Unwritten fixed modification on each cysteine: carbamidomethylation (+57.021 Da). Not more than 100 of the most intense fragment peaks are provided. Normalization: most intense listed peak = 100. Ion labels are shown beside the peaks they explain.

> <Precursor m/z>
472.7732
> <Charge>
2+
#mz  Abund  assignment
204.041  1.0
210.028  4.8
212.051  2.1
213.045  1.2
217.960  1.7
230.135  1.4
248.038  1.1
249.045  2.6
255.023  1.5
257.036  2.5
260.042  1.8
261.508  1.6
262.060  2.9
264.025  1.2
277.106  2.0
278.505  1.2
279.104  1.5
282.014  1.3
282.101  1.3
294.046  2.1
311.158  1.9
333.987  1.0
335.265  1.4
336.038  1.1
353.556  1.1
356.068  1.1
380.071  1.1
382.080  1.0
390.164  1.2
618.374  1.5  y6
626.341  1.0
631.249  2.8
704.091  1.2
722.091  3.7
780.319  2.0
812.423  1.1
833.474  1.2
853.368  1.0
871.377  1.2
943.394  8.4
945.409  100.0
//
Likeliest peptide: QPTISSLAK
Reliability: 0.60
Precursor neutral mass: 943.532 Da

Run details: In terms of species, the sample is from Saccharomyces cerevisiae. Sample details: material: cells; treatment: GFP-Trap pull-down of NS-mtGFP; medium: SLac-Ura with 0.5% galactose; time: 20 h growth; extract: on-bead tryptic digest. Digestion enzyme: trypsin. Mass spectrometer: impact II. Fragment m/z values are singly charged equivalents where a charge could be assigned, and as recorded otherwise.